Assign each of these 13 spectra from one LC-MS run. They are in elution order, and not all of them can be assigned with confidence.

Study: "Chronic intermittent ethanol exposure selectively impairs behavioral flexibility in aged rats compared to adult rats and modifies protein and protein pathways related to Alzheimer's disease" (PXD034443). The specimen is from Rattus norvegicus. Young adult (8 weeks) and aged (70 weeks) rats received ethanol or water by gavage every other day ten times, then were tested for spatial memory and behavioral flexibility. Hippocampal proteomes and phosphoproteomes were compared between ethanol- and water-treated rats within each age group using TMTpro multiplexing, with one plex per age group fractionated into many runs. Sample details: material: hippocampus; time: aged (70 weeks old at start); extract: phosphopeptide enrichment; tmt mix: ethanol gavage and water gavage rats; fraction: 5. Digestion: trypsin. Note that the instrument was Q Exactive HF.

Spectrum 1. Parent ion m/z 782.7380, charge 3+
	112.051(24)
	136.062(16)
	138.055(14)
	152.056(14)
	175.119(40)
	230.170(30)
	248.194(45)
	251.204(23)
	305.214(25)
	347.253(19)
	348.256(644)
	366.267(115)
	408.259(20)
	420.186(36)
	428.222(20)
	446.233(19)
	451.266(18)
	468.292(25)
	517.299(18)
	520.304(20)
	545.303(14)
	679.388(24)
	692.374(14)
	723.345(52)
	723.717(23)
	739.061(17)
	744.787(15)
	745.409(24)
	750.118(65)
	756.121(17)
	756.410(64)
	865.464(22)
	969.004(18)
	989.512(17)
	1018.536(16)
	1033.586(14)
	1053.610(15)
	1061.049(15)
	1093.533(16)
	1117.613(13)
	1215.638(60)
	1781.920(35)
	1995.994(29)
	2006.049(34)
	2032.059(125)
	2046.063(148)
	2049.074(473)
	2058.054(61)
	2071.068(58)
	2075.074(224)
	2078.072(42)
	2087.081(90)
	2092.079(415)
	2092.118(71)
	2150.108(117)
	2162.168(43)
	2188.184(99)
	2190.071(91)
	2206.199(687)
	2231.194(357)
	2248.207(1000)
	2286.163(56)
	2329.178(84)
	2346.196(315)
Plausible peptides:
- [+304.2071]-GGTPAGSTRGS[+79.9663]PTRPNPPVR (confidence 85%)
Annotated peaks:
- 175.119: y1+
- 468.292: y4+
- 679.388: y6+
- 1033.586: y9+
- 517.299: y9++
- 520.304: b3+
- 745.409: b6+
- 545.303: b9++
- 451.266: y4-NH3+
- 1215.638: b11-H3PO4+
- 2346.196: precursor+
- 305.214: tag ion

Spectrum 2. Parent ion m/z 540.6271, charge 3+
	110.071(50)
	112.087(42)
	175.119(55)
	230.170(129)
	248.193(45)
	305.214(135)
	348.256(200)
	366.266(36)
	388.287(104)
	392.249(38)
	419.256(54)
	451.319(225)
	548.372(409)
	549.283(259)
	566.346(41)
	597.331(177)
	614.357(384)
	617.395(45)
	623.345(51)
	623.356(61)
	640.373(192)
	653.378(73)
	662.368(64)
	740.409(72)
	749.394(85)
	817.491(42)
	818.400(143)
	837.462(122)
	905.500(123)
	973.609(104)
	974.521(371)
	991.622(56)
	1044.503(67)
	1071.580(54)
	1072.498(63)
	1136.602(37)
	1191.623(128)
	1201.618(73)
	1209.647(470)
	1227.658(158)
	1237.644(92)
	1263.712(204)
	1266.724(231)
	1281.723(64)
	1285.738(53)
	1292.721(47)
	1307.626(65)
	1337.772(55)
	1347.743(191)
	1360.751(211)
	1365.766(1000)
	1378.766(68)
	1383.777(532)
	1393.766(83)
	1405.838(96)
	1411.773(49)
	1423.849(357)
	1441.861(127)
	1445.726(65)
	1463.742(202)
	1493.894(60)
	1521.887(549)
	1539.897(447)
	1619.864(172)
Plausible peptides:
- [+304.2071]-EDLSRS[+79.9663]PK[+304.2071] (confidence 98%)
Annotated peaks:
- 451.319: y1+
- 548.372: y2+
- 1071.580: y6+
- 549.283: b2+
- 662.368: b3+
- 749.394: b4+
- 905.500: b5+
- 1072.498: b6+
- 617.395: y3-H3PO4+
- 973.609: y6-H3PO4+
- 974.521: b6-H3PO4+
- 1044.503: a6+
- 1619.864: precursor+
- 112.087: immonium R-NH3
- 305.214: tag ion

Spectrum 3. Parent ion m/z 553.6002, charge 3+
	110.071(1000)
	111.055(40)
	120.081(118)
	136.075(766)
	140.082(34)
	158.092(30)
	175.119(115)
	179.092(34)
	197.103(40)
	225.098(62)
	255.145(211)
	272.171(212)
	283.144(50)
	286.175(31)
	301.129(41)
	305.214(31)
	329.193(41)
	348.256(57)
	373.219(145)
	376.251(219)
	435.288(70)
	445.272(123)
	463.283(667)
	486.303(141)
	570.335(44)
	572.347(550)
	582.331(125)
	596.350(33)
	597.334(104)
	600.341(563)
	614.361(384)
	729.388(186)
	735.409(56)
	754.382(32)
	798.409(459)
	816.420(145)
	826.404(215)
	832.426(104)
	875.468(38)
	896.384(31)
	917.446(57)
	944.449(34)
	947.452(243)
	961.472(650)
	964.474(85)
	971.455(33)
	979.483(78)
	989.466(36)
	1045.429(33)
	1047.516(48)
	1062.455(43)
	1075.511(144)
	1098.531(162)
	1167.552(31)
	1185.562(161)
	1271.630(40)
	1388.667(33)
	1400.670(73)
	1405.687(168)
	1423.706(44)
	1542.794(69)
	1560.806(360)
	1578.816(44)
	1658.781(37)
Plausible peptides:
- [+304.2071]-ASHYS[+79.9663]DQLTPR (confidence 99%)
Annotated peaks:
- 175.119: y1+
- 272.171: y2+
- 373.219: y3+
- 486.303: y4+
- 614.361: y5+
- 729.388: y6+
- 896.384: y7+
- 376.251: b1+
- 463.283: b2+
- 600.341: b3+
- 1045.429: b6+
- 158.092: y1-NH3+
- 255.145: y2-NH3+
- 596.350: y5-H2O+
- 597.334: y5-NH3+
- 798.409: y7-H3PO4+
- 961.472: y8-H3PO4+
- 1098.531: y9-H3PO4+
- 1185.562: y10-H3PO4+
- 445.272: b2-H2O+
- 582.331: b3-H2O+
- 832.426: b5-H3PO4+
- 947.452: b6-H3PO4+
- 1075.511: b7-H3PO4+
- 348.256: a1+
- 435.288: a2+
- 572.347: a3+
- 1658.781: precursor+
- 197.103: int(SH-CO)
- 225.098: int(SH)
- 301.129: int(HY)
- 110.071: immonium H
- 136.075: immonium Y
- 305.214: tag ion

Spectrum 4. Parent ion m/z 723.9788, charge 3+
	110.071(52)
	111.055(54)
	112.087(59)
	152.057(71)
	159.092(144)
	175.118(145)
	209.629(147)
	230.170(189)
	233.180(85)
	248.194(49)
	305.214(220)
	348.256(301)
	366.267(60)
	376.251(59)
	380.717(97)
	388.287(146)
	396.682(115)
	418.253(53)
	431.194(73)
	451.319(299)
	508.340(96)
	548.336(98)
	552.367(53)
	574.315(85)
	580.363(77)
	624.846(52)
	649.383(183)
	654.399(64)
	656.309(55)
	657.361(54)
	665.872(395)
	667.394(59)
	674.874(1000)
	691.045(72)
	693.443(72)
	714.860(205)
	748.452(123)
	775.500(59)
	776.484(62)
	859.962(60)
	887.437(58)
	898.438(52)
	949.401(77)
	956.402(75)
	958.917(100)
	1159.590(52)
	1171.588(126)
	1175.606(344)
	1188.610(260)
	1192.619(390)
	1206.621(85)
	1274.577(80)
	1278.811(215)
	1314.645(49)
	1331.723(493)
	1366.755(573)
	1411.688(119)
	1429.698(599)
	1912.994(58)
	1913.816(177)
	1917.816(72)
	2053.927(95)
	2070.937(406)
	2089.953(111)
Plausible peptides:
- [+304.2071]-ATATWC[+57.0215]TDS[+79.9663]GSDDSRR (confidence 75%)
- [+304.2071]-ATATWC[+57.0215]TDSGS[+79.9663]DDSRR (confidence 10%)
Annotated peaks (best match):
- 175.118: y1+
- 418.253: y3+
- 209.629: y3++
- 396.682: y7++
- 376.251: b1+
- 548.336: b3+
- 649.383: b4+
- 431.194: y8-H3PO4++
- 348.256: a1+
- 112.087: immonium R-NH3
- 159.092: immonium W
- 305.214: tag ion

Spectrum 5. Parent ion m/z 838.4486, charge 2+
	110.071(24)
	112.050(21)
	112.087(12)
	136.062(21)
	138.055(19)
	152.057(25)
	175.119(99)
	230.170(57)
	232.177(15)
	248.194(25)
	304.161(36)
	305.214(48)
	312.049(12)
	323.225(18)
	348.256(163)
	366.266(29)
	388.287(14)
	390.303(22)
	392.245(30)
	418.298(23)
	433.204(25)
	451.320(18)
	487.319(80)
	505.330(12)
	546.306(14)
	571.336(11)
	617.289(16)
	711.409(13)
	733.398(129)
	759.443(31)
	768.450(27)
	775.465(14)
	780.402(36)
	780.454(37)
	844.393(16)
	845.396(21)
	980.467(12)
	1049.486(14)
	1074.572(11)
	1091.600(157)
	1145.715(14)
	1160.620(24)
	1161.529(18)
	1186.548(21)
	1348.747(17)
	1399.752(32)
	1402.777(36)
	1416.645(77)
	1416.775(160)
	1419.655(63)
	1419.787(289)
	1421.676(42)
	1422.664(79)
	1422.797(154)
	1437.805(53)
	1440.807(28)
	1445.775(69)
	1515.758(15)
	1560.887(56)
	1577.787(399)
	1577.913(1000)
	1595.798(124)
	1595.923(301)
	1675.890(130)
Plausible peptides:
- [+304.2071]-IS[+79.9663]PK[+304.2071]EEER (confidence 90%)
Annotated peaks:
- 175.119: y1+
- 304.161: y2+
- 433.204: y3+
- 1091.600: y6+
- 546.306: y6++
- 418.298: b1+
- 1074.572: y6-NH3+
- 1160.620: y7-H3PO4+
- 487.319: b2-H3PO4+
- 1145.715: b5-H3PO4+
- 390.303: a1+
- 1675.890: precursor+
- 112.087: immonium R-NH3
- 305.214: tag ion

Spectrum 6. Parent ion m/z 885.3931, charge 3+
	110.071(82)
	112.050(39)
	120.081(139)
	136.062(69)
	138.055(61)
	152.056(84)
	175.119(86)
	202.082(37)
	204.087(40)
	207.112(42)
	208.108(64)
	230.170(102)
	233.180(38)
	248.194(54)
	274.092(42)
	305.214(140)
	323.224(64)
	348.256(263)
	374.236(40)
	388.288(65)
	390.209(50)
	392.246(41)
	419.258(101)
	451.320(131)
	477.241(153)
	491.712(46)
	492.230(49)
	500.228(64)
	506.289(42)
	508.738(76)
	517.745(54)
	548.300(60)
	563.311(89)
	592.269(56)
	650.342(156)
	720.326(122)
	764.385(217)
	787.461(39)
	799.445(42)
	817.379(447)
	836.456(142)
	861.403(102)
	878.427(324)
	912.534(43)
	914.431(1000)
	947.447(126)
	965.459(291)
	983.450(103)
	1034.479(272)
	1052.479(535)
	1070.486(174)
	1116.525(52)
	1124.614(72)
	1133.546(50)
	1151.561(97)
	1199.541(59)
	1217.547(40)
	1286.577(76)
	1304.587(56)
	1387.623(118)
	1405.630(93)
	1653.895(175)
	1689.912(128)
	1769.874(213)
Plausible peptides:
- [+304.2071]-NSGSNNSSVTSFSS[+79.9663]PPQDSSQR (confidence 98%)
Annotated peaks:
- 175.119: y1+
- 390.209: y3+
- 477.241: y4+
- 592.269: y5+
- 720.326: y6+
- 817.379: y7+
- 914.431: y8+
- 419.258: b1+
- 506.289: b2+
- 563.311: b3+
- 650.342: b4+
- 764.385: b5+
- 878.427: b6+
- 965.459: b7+
- 1151.561: b9+
- 983.450: y9-H3PO4+
- 492.230: y9-H3PO4++
- 1070.486: y10-H3PO4+
- 1217.547: y11-H3PO4+
- 1304.587: y12-H3PO4+
- 1405.630: y13-H3PO4+
- 861.403: b6-NH3+
- 947.447: b7-H2O+
- 1034.479: b8-H2O+
- 1133.546: b9-H2O+
- 202.082: int(SN)
- 120.081: immonium F
- 305.214: tag ion

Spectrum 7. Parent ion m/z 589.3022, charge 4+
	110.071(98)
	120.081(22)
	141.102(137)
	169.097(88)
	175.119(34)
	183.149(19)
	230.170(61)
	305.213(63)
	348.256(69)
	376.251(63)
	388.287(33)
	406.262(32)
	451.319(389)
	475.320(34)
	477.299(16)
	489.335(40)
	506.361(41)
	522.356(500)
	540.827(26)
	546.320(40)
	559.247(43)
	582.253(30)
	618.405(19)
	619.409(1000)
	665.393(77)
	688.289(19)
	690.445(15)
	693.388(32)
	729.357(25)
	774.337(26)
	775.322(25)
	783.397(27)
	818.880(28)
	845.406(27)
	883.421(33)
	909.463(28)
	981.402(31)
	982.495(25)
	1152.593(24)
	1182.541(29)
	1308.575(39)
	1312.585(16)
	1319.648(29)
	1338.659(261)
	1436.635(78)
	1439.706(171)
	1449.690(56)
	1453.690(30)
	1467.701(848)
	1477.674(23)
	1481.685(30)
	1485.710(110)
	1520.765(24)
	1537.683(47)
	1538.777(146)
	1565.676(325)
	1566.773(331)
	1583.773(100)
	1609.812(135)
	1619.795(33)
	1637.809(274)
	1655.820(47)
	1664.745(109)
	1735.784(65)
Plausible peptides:
- [+304.2071]-TAS[+79.9663]FSESRADEVAPAK[+304.2071] (confidence 85%)
- [+304.2071]-TASFS[+79.9663]ESRADEVAPAK[+304.2071] (confidence 10%)
Annotated peaks (best match):
- 451.319: y1+
- 522.356: y2+
- 619.409: y3+
- 690.445: y4+
- 406.262: b1+
- 477.299: b2+
- 1436.635: b10+
- 1565.676: b11+
- 1664.745: b12+
- 1735.784: b13+
- 546.320: b3-H3PO4+
- 693.388: b4-H3PO4+
- 909.463: b6-H3PO4+
- 1152.593: b8-H3PO4+
- 1338.659: b10-H3PO4+
- 1467.701: b11-H3PO4+
- 774.337: b11-H2O++
- 1566.773: b12-H3PO4+
- 1637.809: b13-H3PO4+
- 1537.683: a11+
- 141.102: int(AP-CO)
- 169.097: int(AP)
- 120.081: immonium F
- 305.213: tag ion

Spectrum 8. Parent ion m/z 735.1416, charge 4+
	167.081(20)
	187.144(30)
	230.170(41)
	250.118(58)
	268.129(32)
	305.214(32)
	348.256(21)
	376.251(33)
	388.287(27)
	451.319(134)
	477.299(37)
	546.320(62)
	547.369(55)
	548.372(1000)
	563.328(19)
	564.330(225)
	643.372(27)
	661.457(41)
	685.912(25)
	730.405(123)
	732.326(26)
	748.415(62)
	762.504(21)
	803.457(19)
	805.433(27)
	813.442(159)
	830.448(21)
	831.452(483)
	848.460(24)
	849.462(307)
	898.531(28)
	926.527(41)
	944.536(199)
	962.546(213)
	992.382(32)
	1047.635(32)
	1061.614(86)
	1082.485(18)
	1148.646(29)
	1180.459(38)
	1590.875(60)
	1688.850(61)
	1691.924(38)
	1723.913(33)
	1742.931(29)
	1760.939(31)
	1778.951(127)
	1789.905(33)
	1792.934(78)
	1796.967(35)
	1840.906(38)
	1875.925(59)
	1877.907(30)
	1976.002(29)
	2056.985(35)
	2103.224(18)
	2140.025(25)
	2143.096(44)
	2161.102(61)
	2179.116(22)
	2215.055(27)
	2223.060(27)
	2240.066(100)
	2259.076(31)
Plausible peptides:
- [+304.2071]-ATSPSTLVSTGSSSRS[+79.9663]PSTTLPK[+304.2071] (confidence 75%)
- [+304.2071]-ATSPSTLVSTGS[+79.9663]SSRSPSTTLPK[+304.2071] (confidence 5%)
- [+304.2071]-ATSPSTLVSTGSSS[+79.9663]RSPSTTLPK[+304.2071] (confidence 5%)
- [+304.2071]-ATSPSTLVSTGSS[+79.9663]SRSPSTTLPK[+304.2071] (confidence 5%)
Annotated peaks (best match):
- 451.319: y1+
- 548.372: y2+
- 661.457: y3+
- 762.504: y4+
- 1047.635: y7+
- 1688.850: y13+
- 1789.905: y14+
- 1976.002: y16+
- 376.251: b1+
- 477.299: b2+
- 564.330: b3+
- 748.415: b5+
- 849.462: b6+
- 962.546: b7+
- 1061.614: b8+
- 1148.646: b9+
- 1723.913: b15+
- 1590.875: y13-H3PO4+
- 1691.924: y14-H3PO4+
- 1778.951: y15-H3PO4+
- 546.320: b3-H2O+
- 643.372: b4-H2O+
- 730.405: b5-H2O+
- 831.452: b6-H2O+
- 944.536: b7-H2O+
- 1792.934: b16-H3PO4+
- 2056.985: b18-H2O+
- 2179.116: b20-H3PO4+
- 2259.076: b20-H2O+
- 348.256: a1+
- 305.214: tag ion

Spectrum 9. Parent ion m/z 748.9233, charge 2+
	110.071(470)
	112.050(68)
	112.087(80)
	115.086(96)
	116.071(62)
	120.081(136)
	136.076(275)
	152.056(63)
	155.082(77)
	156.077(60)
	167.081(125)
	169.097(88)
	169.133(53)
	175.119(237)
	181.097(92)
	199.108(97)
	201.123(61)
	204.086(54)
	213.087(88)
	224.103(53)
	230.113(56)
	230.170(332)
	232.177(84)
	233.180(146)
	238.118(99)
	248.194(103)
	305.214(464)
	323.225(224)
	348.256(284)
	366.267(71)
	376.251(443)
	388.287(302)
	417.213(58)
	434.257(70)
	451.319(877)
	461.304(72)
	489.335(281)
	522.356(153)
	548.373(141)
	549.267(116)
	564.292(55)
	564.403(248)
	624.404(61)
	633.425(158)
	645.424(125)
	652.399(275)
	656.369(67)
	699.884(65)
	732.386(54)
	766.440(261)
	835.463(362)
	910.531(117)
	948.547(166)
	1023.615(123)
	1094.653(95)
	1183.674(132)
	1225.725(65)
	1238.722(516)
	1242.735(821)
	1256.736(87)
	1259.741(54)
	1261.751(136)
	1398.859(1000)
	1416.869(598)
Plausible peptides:
- [+304.2071]-ALYNS[+79.9663]IK[+304.2071] (confidence 99%)
Annotated peaks:
- 451.319: y1+
- 564.403: y2+
- 376.251: b1+
- 489.335: b2+
- 652.399: b3+
- 766.440: b4+
- 633.425: y3-H3PO4+
- 910.531: y5-H3PO4+
- 1023.615: y6-H3PO4+
- 835.463: b5-H3PO4+
- 948.547: b6-H3PO4+
- 348.256: a1+
- 624.404: a3+
- 136.076: immonium Y
- 305.214: tag ion

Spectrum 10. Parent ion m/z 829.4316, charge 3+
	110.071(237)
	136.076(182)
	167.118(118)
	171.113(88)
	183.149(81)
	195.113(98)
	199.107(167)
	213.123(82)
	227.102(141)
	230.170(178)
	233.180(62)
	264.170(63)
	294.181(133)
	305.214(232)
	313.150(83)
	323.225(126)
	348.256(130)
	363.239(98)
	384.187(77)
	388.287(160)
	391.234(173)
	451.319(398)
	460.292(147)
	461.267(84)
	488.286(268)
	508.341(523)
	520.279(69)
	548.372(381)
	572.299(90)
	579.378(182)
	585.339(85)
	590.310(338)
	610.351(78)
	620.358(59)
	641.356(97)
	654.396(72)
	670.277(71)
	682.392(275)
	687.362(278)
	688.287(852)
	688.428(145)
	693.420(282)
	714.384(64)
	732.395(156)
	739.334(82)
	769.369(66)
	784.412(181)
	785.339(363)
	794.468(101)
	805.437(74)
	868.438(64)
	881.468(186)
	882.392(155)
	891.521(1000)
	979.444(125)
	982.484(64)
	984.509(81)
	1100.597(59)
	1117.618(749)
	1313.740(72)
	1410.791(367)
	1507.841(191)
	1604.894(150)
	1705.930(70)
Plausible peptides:
- [+304.2071]-S[+79.9663]SEPPPPPPVPEPTNAGK[+304.2071] (confidence 55%)
- [+304.2071]-SS[+79.9663]EPPPPPPVPEPTNAGK[+304.2071] (confidence 45%)
Annotated peaks (best match):
- 451.319: y1+
- 508.341: y2+
- 579.378: y3+
- 693.420: y4+
- 794.468: y5+
- 891.521: y6+
- 1117.618: y8+
- 1313.740: y10+
- 1410.791: y11+
- 1507.841: y12+
- 1604.894: y13+
- 688.287: b3+
- 785.339: b4+
- 882.392: b5+
- 979.444: b6+
- 1100.597: y8-NH3+
- 461.267: b2-H3PO4+
- 590.310: b3-H3PO4+
- 670.277: b3-H2O+
- 687.362: b4-H3PO4+
- 784.412: b5-H3PO4+
- 881.468: b6-H3PO4+
- 167.118: int(PP-CO)
- 171.113: int(PT-CO)
- 195.113: int(PP)
- 199.107: int(PT)
- 227.102: int(EP)
- 294.181: int(PPV)
- 313.150: int(PTN)
- 384.187: int(PTNA)
- 391.234: int(PPPV)
- 488.286: int(PPPPV)
- 520.279: int(PPVPE)
- 585.339: int(PPPPPV)
- 305.214: tag ion

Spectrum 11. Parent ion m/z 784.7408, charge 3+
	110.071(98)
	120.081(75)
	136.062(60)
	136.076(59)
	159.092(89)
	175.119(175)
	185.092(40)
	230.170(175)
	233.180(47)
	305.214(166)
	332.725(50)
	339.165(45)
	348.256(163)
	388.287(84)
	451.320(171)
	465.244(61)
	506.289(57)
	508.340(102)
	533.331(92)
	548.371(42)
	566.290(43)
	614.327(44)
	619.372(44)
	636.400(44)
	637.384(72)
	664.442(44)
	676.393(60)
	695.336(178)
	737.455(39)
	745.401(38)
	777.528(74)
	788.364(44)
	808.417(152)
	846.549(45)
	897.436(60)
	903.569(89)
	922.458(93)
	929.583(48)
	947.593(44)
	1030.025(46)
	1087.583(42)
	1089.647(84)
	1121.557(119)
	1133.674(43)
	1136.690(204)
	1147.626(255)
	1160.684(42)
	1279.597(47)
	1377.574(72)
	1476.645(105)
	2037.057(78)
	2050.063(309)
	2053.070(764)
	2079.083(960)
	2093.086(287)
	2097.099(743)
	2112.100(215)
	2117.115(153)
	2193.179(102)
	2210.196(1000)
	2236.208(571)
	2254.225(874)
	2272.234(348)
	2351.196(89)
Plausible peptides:
- [+304.2071]-C[+57.0215]TELNQAWTS[+79.9663]LGK[+304.2071]R (confidence 85%)
Annotated peaks:
- 175.119: y1+
- 664.442: y3+
- 332.725: y3++
- 777.528: y4+
- 465.244: b1+
- 566.290: b2+
- 695.336: b3+
- 808.417: b4+
- 922.458: b5+
- 1121.557: b7+
- 846.549: y5-H3PO4+
- 947.593: y6-H3PO4+
- 1133.674: y7-H3PO4+
- 159.092: immonium W
- 305.214: tag ion

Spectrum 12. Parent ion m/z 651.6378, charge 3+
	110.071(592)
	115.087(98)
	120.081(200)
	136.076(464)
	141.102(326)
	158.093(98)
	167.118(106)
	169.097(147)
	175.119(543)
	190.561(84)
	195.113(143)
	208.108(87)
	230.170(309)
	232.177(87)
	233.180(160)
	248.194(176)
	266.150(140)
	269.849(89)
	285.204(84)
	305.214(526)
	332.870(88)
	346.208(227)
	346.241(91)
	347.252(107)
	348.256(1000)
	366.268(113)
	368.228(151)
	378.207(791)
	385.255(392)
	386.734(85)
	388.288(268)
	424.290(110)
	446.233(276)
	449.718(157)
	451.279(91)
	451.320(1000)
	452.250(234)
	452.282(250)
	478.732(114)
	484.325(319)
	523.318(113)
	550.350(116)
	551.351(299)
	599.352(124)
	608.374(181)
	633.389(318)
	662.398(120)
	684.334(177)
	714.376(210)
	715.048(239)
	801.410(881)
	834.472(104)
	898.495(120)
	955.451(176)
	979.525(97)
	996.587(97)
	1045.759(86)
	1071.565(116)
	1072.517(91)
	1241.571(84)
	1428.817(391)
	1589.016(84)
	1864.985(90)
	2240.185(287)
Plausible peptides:
- [+304.2071]-M[+15.9949]YS[+79.9663]VDGVSDDVPIR (confidence 99%)
Annotated peaks:
- 175.119: y1+
- 385.255: y3+
- 484.325: y4+
- 599.352: y5+
- 714.376: y6+
- 801.410: y7+
- 452.250: b1+
- 158.093: y1-NH3+
- 368.228: y3-NH3+
- 684.334: b3-H3PO4+
- 955.451: b6-H3PO4+
- 136.076: immonium Y
- 305.214: tag ion

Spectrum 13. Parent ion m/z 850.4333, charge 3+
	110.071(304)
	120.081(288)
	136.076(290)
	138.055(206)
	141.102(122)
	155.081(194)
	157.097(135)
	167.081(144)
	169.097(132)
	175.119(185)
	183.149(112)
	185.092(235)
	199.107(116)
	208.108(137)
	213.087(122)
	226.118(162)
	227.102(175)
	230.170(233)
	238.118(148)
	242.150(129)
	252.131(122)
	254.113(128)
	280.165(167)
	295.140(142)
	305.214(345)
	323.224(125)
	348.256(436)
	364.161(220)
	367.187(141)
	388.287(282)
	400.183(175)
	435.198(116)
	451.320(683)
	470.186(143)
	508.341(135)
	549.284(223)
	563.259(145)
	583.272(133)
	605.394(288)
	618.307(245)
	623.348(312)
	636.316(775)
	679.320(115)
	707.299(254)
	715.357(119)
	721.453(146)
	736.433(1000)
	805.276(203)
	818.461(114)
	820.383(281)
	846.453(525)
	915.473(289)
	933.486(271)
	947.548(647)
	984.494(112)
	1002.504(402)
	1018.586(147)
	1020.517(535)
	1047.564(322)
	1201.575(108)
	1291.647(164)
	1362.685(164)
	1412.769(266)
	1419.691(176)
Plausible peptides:
- [+304.2071]-GGGFLPMT[+79.9663]PM[+15.9949]AAAPEGNVK[+304.2071] (confidence 85%)
- [+304.2071]-GGGFLPM[+15.9949]T[+79.9663]PMAAAPEGNVK[+304.2071] (confidence 15%)
Annotated peaks (best match):
- 451.320: y1+
- 721.453: y4+
- 947.548: y6+
- 1018.586: y7+
- 623.348: b4+
- 736.433: b5+
- 1047.564: b8-H3PO4+
- 1291.647: b10-H3PO4+
- 1362.685: b11-H3PO4+
- 400.183: int(EGNV)
- 120.081: immonium F
- 305.214: tag ion